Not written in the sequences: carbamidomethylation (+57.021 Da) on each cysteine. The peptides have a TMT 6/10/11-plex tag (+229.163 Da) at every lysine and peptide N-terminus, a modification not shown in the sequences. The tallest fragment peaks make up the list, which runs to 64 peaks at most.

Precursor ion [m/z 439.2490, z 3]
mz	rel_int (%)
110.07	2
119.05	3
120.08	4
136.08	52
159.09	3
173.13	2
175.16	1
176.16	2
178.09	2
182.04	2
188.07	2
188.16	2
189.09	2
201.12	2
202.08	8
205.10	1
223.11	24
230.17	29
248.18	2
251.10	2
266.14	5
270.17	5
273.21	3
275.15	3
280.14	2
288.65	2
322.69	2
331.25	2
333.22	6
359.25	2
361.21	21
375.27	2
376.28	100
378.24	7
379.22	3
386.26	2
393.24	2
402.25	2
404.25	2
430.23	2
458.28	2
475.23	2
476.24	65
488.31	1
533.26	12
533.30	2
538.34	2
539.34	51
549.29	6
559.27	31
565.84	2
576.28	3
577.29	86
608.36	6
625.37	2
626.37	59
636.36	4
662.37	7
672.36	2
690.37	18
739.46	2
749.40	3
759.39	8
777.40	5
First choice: MN(deam)TLSYK
Probability correct: 99%
Molecular formula: C53[13C]8H100N10[15N]2O17S; Calculated monoisotopic mass: 1314.7259 Da; Precursor error: -0.6 ppm; Intensity explained: 85%; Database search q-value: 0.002; Observed mass: 1314.725 Da
Annotation: 376.28 y1, 539.34 y2, 270.17 y2++, 626.37 y3, 739.46 y4, 361.21 b1, 476.24 b2, 577.29 b3, 690.37 b4, 777.40 b5, 359.25 y1-NH3, 608.36 y3-H2O, 559.27 b3-H2O, 672.36 b4-H2O, 759.39 b5-H2O, 333.22 a1, 549.29 a3, 662.37 a4, 749.40 a5, 173.13 internal LS-CO, 201.12 internal LS, 223.11 internal SY-CO, 251.10 internal SY, 136.08 imm Y, 230.17 whole tag

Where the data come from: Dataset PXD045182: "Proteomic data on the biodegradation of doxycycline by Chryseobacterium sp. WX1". Origin (species): Chryseobacterium sp. P567. Sample conditions: strain: WX1; material: cells; time: 24 h; medium: doxycycline degradation medium. Digested with trypsin. The instrument in this experiment was Orbitrap Exploris 480; ions were fragmented by HCD.